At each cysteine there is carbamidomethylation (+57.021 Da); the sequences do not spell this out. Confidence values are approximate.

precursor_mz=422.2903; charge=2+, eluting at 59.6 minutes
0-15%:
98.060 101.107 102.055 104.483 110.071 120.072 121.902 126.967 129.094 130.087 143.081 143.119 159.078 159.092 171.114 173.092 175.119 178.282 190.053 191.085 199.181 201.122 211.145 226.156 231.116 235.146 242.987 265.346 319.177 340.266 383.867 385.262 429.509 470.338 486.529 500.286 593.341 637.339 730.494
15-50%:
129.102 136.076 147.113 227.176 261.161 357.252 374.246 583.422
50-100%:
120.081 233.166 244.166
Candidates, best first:
1. LFILLPK (uncertain)
2. LFIIIPK (uncertain)
Mass alone cannot separate the I and L versions.
Explained peaks, taking the likeliest candidate: 147.11 y1; 244.17 y2; 357.25 y3; 470.34 y4; 583.42 y5; 730.49 y6; 261.16 b2; 374.25 b3; 129.10 y1-H2O; 130.09 y1-NH3; 226.16 y2-H2O; 233.17 a2; 199.18 internal IL-CO; 211.15 internal LP; 227.18 internal IL; 101.11 imm(K); 120.08 imm(F)

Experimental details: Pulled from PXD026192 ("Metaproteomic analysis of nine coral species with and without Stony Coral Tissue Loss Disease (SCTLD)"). The sample: organism: Colpophyllia natans; material: coral nubbin (tissue with skeleton). Protease: trypsin. MS used: Orbitrap Fusion Lumos.